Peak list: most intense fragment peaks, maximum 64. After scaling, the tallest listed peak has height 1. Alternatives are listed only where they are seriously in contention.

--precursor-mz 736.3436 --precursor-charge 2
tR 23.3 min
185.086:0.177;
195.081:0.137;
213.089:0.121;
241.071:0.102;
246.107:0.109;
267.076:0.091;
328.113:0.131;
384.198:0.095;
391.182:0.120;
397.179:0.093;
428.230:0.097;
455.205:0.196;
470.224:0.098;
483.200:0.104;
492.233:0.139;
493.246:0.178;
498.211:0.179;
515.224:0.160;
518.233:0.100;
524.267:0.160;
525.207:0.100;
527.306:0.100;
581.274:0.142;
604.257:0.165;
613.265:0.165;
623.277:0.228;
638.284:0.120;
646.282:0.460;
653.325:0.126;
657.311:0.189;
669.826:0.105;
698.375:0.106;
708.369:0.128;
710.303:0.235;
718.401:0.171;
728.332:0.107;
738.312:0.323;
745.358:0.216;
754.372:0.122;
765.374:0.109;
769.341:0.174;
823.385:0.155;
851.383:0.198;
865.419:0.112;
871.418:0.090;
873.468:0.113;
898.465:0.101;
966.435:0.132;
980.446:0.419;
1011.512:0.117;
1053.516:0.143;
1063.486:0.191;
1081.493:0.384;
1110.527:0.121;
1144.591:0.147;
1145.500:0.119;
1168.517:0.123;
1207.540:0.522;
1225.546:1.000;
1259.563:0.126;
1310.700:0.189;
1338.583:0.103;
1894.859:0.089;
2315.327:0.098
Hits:
1) DPDGICHIETSGLD (90%)
PTMs: none; Elemental formula: C60H94N16O25S; Theoretical neutral mass: 1470.6297 Da; Share of listed intensity explained: 51%; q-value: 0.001; Source protein: Phospholipid-transporting ATPase VD (ATP10D, Q9P241); Organism: Homo sapiens; Order not shown by the fragments: D1-P2, G4-I5
Fragment matches:
185.086:0.177 (a(2));
195.081:0.137 (b(2)-18);
213.089:0.121 (b(2));
241.071:0.102 (?);
246.107:0.109 (internal TSG);
267.076:0.091 (?);
328.113:0.131 (b(3));
384.198:0.095 (?);
391.182:0.120 (y(4));
397.179:0.093 (?);
428.230:0.097 (?);
455.205:0.196 (?);
470.224:0.098 (a(5));
483.200:0.104 (internal CHIE);
492.233:0.139 (y(5));
493.246:0.178 (?);
498.211:0.179 (b(5));
515.224:0.160 (?);
518.233:0.100 (?);
524.267:0.160 (?);
525.207:0.100 (?);
527.306:0.100 (?);
581.274:0.142 (?);
604.257:0.165 (b(12)-18^2);
613.265:0.165 (b(12)^2);
623.277:0.228 (?);
638.284:0.120 (?);
646.282:0.460 (?);
653.325:0.126 (?);
657.311:0.189 (?);
669.826:0.105 (b(13)^2);
698.375:0.106 (?);
708.369:0.128 (?);
710.303:0.235 (a(7));
718.401:0.171 (?);
728.332:0.107 (?);
738.312:0.323 (b(7));
745.358:0.216 (?);
754.372:0.122 (?);
765.374:0.109 (?);
769.341:0.174 (?);
823.385:0.155 (a(8));
851.383:0.198 (b(8));
865.419:0.112 (?);
871.418:0.090 (y(8));
873.468:0.113 (?);
898.465:0.101 (?);
966.435:0.132 (?);
980.446:0.419 (b(9));
1011.512:0.117 (?);
1053.516:0.143 (?);
1063.486:0.191 (b(10)-18);
1081.493:0.384 (b(10));
1110.527:0.121 (?);
1144.591:0.147 (?);
1145.500:0.119 (?);
1168.517:0.123 (b(11));
1207.540:0.522 (b(12)-18);
1225.546:1.000 (b(12));
1259.563:0.126 (y(12));
1310.700:0.189 (?);
1338.583:0.103 (b(13));
1894.859:0.089 (?);
2315.327:0.098 (?)

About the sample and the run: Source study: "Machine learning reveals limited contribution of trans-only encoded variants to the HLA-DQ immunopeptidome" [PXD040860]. Source organism: Homo sapiens. Sample details: run type: fraction series; strain: IHW09075; material: HLA-homozygous B lymphoblastoid cells; medium: RPMI with 15% fetal bovine serum and sodium pyruvate; extract: HLA-DQ-bound peptides (SPVL3 antibody affinity eluate); fraction: RP-HPLC fraction 20. No protease digestion was performed before the peptides were measured. Spectrometer: TripleTOF 5600.